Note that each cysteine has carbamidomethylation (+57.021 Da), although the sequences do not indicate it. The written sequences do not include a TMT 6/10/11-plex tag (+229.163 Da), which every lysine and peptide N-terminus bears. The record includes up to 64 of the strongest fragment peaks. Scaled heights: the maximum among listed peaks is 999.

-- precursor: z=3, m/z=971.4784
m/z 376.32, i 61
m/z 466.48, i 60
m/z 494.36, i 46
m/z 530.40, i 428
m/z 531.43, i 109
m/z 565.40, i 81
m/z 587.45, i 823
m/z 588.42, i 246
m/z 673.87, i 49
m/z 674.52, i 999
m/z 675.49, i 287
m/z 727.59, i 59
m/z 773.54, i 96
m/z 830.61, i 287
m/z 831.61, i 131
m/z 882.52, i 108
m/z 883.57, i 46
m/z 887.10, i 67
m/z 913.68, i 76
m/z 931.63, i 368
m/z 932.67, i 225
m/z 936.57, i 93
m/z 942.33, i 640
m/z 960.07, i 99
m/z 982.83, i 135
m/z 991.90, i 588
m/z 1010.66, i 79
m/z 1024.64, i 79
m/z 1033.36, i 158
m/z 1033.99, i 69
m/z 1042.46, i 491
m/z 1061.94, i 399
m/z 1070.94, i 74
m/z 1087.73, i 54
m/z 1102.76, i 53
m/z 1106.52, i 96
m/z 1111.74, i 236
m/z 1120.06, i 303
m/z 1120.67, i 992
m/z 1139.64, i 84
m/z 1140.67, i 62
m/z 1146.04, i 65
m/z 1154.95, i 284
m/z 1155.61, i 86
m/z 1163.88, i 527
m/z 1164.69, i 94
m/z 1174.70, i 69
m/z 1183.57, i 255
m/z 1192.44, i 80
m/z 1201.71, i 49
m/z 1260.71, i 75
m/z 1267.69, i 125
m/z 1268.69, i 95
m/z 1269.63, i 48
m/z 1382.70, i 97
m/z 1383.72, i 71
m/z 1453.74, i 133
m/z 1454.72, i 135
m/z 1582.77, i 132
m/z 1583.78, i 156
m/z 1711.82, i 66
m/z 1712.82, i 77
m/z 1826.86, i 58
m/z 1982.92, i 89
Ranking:
1. TYASTEQEQDAEENGVTGVSGPGK, 0.99
Modified residues: only the fixed ones
Monoisotopic mass: 2911.4089 Da
Backbone bonds with an ion: 19 of 23
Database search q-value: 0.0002
Observed mass: 2911.413 Da
Stretches of unproven order: T1-Y2, S4-E6, P22-G23
Annotation: 376.32 [y1]; 494.36 [b2]; 530.40 [y3]; 531.43 [y3 M+1]; 565.40 [b3]; 587.45 [y4]; 588.42 [y4 M+1]; 674.52 [y5]; 675.49 [y5 M+1]; 727.59 [b11(2+)]; 773.54 [y6]; 830.61 [y7]; 831.61 [y7 M+1]; 882.52 [b6]; 883.57 [b6 M+1]; 931.63 [y8]; 932.67 [y8 M+1]; 942.33 [b15(2+)]; 991.90 [b16(2+)]; 1010.66 [b7]; 1042.46 [b17(2+)]; 1087.73 [y10]; 1120.06 [b19(2+)]; 1139.64 [b8]; 1140.67 [b8 M+1]; 1163.88 [b20(2+)]; 1174.70 [y21(2+)]; 1192.44 [b21(2+)]; 1201.71 [y11]; 1267.69 [b9]; 1268.69 [b9 M+1]; 1382.70 [b10]; 1383.72 [b10 M+1]; 1453.74 [b11]; 1454.72 [b11 M+1]; 1582.77 [b12]; 1583.78 [b12 M+1]; 1711.82 [b13]; 1712.82 [b13 M+1]

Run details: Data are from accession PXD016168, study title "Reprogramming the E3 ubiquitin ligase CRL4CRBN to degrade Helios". Derived from Homo sapiens. Experimental condition: run type: fraction series; strain: Jurkat; material: cells; health: T-cell acute lymphoblastic leukemia cell line; time: 4 hours; tmt channels: vehicle (DMSO) x3, ALV1 1 µM, ALV2 1 µM; fraction: 16. enzyme=trypsin. Note that the data were acquired on Orbitrap Fusion Lumos with CID fragmentation. Low-resolution MS/MS; allow 0.5 m/z on fragment masses.